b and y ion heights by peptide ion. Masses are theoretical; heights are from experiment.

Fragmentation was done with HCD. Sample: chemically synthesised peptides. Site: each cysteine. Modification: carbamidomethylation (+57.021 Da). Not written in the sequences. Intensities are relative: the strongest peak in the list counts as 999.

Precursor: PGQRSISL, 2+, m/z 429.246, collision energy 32
MZ=132.102 | rel=240 | label=y1
MZ=155.081 | rel=60 | label=b2
MZ=219.134 | rel=290 | label=y2
MZ=263.640 | rel=190 | label=b5++
MZ=283.140 | rel=20 | label=b3
MZ=320.182 | rel=110 | label=b6++
MZ=363.698 | rel=140 | label=b7++
MZ=439.241 | rel=50 | label=b4
MZ=526.273 | rel=200 | label=b5
MZ=575.351 | rel=70 | label=y5
MZ=639.357 | rel=250 | label=b6
MZ=703.410 | rel=150 | label=y6
MZ=726.389 | rel=140 | label=b7
MZ=760.431 | rel=999 | label=y7

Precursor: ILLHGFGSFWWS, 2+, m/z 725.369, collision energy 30
MZ=227.175 | rel=60 | label=b2
MZ=292.129 | rel=579 | label=y2
MZ=477.318 | rel=150 | label=b4
MZ=478.208 | rel=60 | label=y3
MZ=534.340 | rel=90 | label=b5
MZ=579.808 | rel=80 | label=b10++
MZ=672.848 | rel=20 | label=b11++
MZ=681.408 | rel=150 | label=b6
MZ=738.430 | rel=90 | label=b7
MZ=825.462 | rel=210 | label=b8
MZ=972.530 | rel=639 | label=b9
MZ=1158.609 | rel=999 | label=b10
MZ=1223.563 | rel=20 | label=y10

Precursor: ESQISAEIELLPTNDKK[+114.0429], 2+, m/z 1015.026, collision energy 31
MZ=261.156 | rel=40 | label=y1
MZ=345.140 | rel=180 | label=b3
MZ=389.251 | rel=120 | label=y2
MZ=458.225 | rel=70 | label=b4
MZ=504.278 | rel=50 | label=y3
MZ=545.257 | rel=30 | label=b5
MZ=616.294 | rel=40 | label=b6
MZ=618.321 | rel=70 | label=y4
MZ=719.368 | rel=40 | label=y5
MZ=745.336 | rel=110 | label=b7
MZ=816.421 | rel=999 | label=y6
MZ=858.420 | rel=50 | label=b8
MZ=929.505 | rel=220 | label=y7
MZ=987.463 | rel=80 | label=b9
MZ=1042.589 | rel=110 | label=y8
MZ=1100.547 | rel=30 | label=b10
MZ=1171.632 | rel=140 | label=y9
MZ=1284.716 | rel=100 | label=y10
MZ=1413.758 | rel=60 | label=y11
MZ=1484.796 | rel=40 | label=y12
MZ=1571.828 | rel=100 | label=y13
MZ=1684.912 | rel=20 | label=y14

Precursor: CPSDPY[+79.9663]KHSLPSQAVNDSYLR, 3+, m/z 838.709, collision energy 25
MZ=175.119 | rel=60 | label=y1
MZ=258.091 | rel=80 | label=b2
MZ=345.123 | rel=140 | label=b3
MZ=384.188 | rel=30 | label=y6++
MZ=460.150 | rel=460 | label=b4
MZ=538.298 | rel=240 | label=y4
MZ=576.713 | rel=160 | label=b9++
MZ=625.312 | rel=829 | label=y11++
MZ=633.255 | rel=999 | label=b10++
MZ=653.325 | rel=40 | label=y5
MZ=725.297 | rel=50 | label=b12++
MZ=767.368 | rel=280 | label=y6
MZ=793.900 | rel=70 | label=y14++
MZ=824.845 | rel=180 | label=b14++
MZ=866.437 | rel=200 | label=y7
MZ=874.379 | rel=120 | label=b15++
MZ=928.327 | rel=50 | label=b7
MZ=937.474 | rel=260 | label=y8
MZ=988.914 | rel=90 | label=b17++
MZ=1027.988 | rel=679 | label=y17++
MZ=1065.532 | rel=110 | label=y9
MZ=1085.502 | rel=150 | label=y18++
MZ=1129.018 | rel=100 | label=y19++
MZ=1152.564 | rel=80 | label=y10
MZ=1249.617 | rel=769 | label=y11
MZ=1265.502 | rel=220 | label=b10

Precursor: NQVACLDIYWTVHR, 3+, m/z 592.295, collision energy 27
MZ=175.119 | rel=260 | label=y1
MZ=243.109 | rel=709 | label=b2
MZ=312.178 | rel=130 | label=y2
MZ=342.177 | rel=270 | label=b3
MZ=349.690 | rel=50 | label=y5++
MZ=411.246 | rel=70 | label=y3
MZ=431.222 | rel=140 | label=y6++
MZ=512.294 | rel=390 | label=y4
MZ=601.819 | rel=160 | label=y9++
MZ=681.835 | rel=330 | label=y10++
MZ=698.373 | rel=569 | label=y5
MZ=717.353 | rel=999 | label=y11++
MZ=766.888 | rel=819 | label=y12++
MZ=801.356 | rel=50 | label=b7
MZ=861.437 | rel=669 | label=y6
MZ=974.521 | rel=120 | label=y7
MZ=1089.548 | rel=270 | label=y8
MZ=1202.632 | rel=170 | label=y9
MZ=1362.662 | rel=40 | label=y10

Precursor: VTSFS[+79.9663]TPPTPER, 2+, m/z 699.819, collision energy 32
MZ=175.119 | rel=100 | label=y1
MZ=201.123 | rel=120 | label=b2
MZ=288.155 | rel=20 | label=b3
MZ=348.687 | rel=180 | label=y6++
MZ=401.214 | rel=220 | label=y3
MZ=502.262 | rel=30 | label=y4
MZ=599.315 | rel=190 | label=y5
MZ=696.367 | rel=999 | label=y6
MZ=797.415 | rel=140 | label=y7
MZ=964.414 | rel=60 | label=y8
MZ=1198.514 | rel=40 | label=y10

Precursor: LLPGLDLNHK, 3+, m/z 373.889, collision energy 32
MZ=147.113 | rel=999 | label=y1
MZ=227.175 | rel=696 | label=b2
MZ=256.153 | rel=76 | label=y4++
MZ=284.172 | rel=605 | label=y2
MZ=370.208 | rel=91 | label=y6++
MZ=398.215 | rel=394 | label=y3
MZ=398.719 | rel=61 | label=y7++
MZ=447.246 | rel=515 | label=y8++
MZ=511.299 | rel=318 | label=y4
MZ=626.326 | rel=545 | label=y5
MZ=739.410 | rel=272 | label=y6
MZ=796.431 | rel=908 | label=y7

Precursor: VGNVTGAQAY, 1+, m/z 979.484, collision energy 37
MZ=157.097 | rel=140 | label=b2
MZ=182.081 | rel=180 | label=y1
MZ=253.118 | rel=90 | label=y2
MZ=271.140 | rel=999 | label=b3
MZ=370.208 | rel=120 | label=b4
MZ=381.177 | rel=70 | label=y3
MZ=471.256 | rel=40 | label=b5
MZ=528.278 | rel=40 | label=b6
MZ=599.315 | rel=40 | label=b7
MZ=610.283 | rel=20 | label=y6

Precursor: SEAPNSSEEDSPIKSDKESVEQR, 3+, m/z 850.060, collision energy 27
MZ=217.082 | rel=565 | label=b2
MZ=288.119 | rel=304 | label=b3
MZ=303.178 | rel=130 | label=y2
MZ=539.262 | rel=87 | label=y9++
MZ=603.310 | rel=43 | label=y10++
MZ=618.321 | rel=43 | label=y5
MZ=708.378 | rel=43 | label=y12++
MZ=751.894 | rel=217 | label=y13++
MZ=809.408 | rel=87 | label=y14++
MZ=873.929 | rel=130 | label=y15++
MZ=875.458 | rel=43 | label=y7
MZ=938.450 | rel=174 | label=y16++
MZ=981.966 | rel=304 | label=y17++
MZ=1025.482 | rel=304 | label=y18++
MZ=1082.504 | rel=217 | label=y19++
MZ=1123.501 | rel=87 | label=b21++
MZ=1131.030 | rel=999 | label=y20++
MZ=1166.549 | rel=217 | label=y21++

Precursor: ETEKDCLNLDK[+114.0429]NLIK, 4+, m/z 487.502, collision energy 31
MZ=147.113 | rel=999 | label=y1
MZ=187.144 | rel=20 | label=y3++
MZ=231.098 | rel=50 | label=b2
MZ=260.197 | rel=579 | label=y2
MZ=365.235 | rel=70 | label=y5++
MZ=373.281 | rel=200 | label=y3
MZ=422.748 | rel=110 | label=y6++
MZ=479.290 | rel=370 | label=y7++
MZ=487.257 | rel=110 | label=y11+++
MZ=487.324 | rel=779 | label=y4
MZ=529.956 | rel=50 | label=y12+++
MZ=536.311 | rel=210 | label=y8++
MZ=729.462 | rel=270 | label=y5
MZ=763.293 | rel=40 | label=b6
MZ=794.430 | rel=30 | label=y12++
MZ=844.489 | rel=589 | label=y6
MZ=957.573 | rel=150 | label=y7
MZ=1071.616 | rel=40 | label=y8

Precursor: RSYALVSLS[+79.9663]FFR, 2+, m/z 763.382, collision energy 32
MZ=175.119 | rel=999 | label=y1
MZ=244.140 | rel=100 | label=b2
MZ=322.187 | rel=180 | label=y2
MZ=469.256 | rel=480 | label=y3
MZ=478.241 | rel=100 | label=b4
MZ=591.325 | rel=240 | label=b5
MZ=690.393 | rel=759 | label=b6
MZ=777.425 | rel=300 | label=b7
MZ=890.509 | rel=240 | label=b8
MZ=1282.623 | rel=140 | label=y10

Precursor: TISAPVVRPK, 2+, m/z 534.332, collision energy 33
MZ=147.113 | rel=40 | label=y1
MZ=215.139 | rel=350 | label=b2
MZ=244.166 | rel=30 | label=y2
MZ=302.171 | rel=120 | label=b3
MZ=348.232 | rel=320 | label=y6++
MZ=373.208 | rel=10 | label=b4
MZ=383.750 | rel=30 | label=y7++
MZ=400.267 | rel=20 | label=y3
MZ=427.266 | rel=40 | label=y8++
MZ=483.808 | rel=20 | label=y9++
MZ=499.335 | rel=60 | label=y4
MZ=598.404 | rel=50 | label=y5
MZ=695.456 | rel=809 | label=y6
MZ=766.493 | rel=130 | label=y7
MZ=824.499 | rel=20 | label=b8
MZ=853.525 | rel=999 | label=y8

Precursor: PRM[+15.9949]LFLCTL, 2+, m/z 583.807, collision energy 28
MZ=132.102 | rel=140 | label=y1
MZ=233.150 | rel=589 | label=y2
MZ=254.161 | rel=50 | label=b2
MZ=331.178 | rel=130 | label=b5++
MZ=387.720 | rel=200 | label=b6++
MZ=393.180 | rel=300 | label=y3
MZ=401.197 | rel=20 | label=b3
MZ=467.736 | rel=260 | label=b7++
MZ=506.264 | rel=40 | label=y4
MZ=514.281 | rel=140 | label=b4
MZ=518.259 | rel=120 | label=b8++
MZ=653.333 | rel=20 | label=y5
MZ=661.349 | rel=460 | label=b5
MZ=774.433 | rel=999 | label=b6
MZ=934.464 | rel=300 | label=b7
MZ=1035.511 | rel=110 | label=b8
MZ=1069.553 | rel=10 | label=y8

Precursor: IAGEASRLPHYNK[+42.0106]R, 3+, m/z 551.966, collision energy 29
MZ=175.119 | rel=10 | label=y1
MZ=185.128 | rel=100 | label=b2
MZ=242.150 | rel=30 | label=b3
MZ=343.185 | rel=10 | label=b7++
MZ=606.833 | rel=50 | label=y9++
MZ=622.331 | rel=30 | label=y4
MZ=642.352 | rel=140 | label=y10++
MZ=706.873 | rel=50 | label=y11++
MZ=735.384 | rel=999 | label=y12++
MZ=770.903 | rel=889 | label=y13++
MZ=856.442 | rel=20 | label=y6